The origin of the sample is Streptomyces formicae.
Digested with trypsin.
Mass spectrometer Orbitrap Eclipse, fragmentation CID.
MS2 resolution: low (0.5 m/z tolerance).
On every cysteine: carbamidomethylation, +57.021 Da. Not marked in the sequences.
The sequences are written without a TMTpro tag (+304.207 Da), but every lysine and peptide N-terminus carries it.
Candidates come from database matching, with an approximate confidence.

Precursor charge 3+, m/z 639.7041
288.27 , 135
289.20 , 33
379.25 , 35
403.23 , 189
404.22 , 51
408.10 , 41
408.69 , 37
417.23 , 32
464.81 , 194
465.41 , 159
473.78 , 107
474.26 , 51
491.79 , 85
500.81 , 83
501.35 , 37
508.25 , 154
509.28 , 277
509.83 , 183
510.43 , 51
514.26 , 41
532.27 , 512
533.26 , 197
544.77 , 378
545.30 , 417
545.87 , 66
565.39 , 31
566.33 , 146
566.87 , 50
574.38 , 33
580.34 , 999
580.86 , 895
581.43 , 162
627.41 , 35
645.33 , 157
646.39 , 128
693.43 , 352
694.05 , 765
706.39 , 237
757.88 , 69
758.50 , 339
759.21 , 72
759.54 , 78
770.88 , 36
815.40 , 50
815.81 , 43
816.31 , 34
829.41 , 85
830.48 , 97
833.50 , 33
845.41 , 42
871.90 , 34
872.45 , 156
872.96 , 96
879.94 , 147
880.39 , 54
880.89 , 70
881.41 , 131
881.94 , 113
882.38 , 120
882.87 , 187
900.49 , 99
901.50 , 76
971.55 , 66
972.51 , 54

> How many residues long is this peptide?
Peptide length = 16 residues.

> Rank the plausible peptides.
GVAEATLAAALLEDLR [99%]

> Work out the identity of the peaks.
580.34 = b10++, 532.27 = y4, 545.30 = b9++, 693.43 = y13++ or b12++, 758.50 = y6, 509.28 = b8++, 533.26 = y4 iso1, 403.23 = y3, 645.33 = y5, 872.45 = b15++, 288.27 = y2, 473.78 = b7++, 900.49 = y8, 829.41 = y7, 971.55 = y9, 404.22 = y3 iso1, 627.41 = y5-H2O, 833.50 = b6

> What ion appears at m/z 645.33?
Assignment for m/z 645.33: y5, i.e. the last 5 residues (LEDLR), charge 1+.

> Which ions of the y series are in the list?
y2, y3, y4, y5, y6, y7, y8 and y9.

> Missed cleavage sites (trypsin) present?
Zero.